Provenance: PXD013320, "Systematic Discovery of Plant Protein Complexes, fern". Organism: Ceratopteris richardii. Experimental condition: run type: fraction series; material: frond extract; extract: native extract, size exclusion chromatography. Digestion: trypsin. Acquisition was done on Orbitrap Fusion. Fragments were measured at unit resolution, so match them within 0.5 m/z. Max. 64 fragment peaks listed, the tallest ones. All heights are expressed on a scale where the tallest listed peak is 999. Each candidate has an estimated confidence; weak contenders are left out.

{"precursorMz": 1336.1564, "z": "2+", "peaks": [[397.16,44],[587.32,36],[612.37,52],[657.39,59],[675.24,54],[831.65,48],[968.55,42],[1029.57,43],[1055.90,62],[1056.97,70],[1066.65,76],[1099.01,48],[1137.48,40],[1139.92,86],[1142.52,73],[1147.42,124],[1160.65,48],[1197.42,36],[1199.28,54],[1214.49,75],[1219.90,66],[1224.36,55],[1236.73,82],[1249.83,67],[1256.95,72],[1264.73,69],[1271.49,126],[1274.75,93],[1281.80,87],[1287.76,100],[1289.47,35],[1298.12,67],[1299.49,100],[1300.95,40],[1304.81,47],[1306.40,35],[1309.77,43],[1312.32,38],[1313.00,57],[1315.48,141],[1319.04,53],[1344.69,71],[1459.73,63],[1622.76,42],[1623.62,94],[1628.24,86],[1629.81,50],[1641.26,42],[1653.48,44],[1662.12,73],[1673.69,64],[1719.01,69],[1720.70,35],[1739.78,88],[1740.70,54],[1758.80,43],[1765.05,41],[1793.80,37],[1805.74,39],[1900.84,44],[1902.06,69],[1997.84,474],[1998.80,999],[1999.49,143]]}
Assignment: NEFVALPYDYDSDPTLELDTLLK
Conf.: 90%
PTMs: none
Elemental formula: C122H183N25O42
Calculated monoisotopic mass: 2670.2952 Da
Error: +1.1 ppm
Backbone bonds with an ion: 8 of 22
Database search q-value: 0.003
Protein: glycerophosphodiester phosphodiesterase (KP509_08G056600, A0A8T2UE80)
Location: 665-687
Order taken from the database: N1-E2, F3-A5, Y8-D9, S12-D13, P14-K23
Peak labels: 657.39: b(6)-NH3, 1055.90: y(18)²⁺, 1142.52: y(10), 1214.49: y(21)²⁺, 1299.49: a(11), 1344.69: y(12), 1459.73: y(13), 1622.76: y(14), 1720.70: y(15)-NH3, 1900.84: y(16), 1997.84: y(17)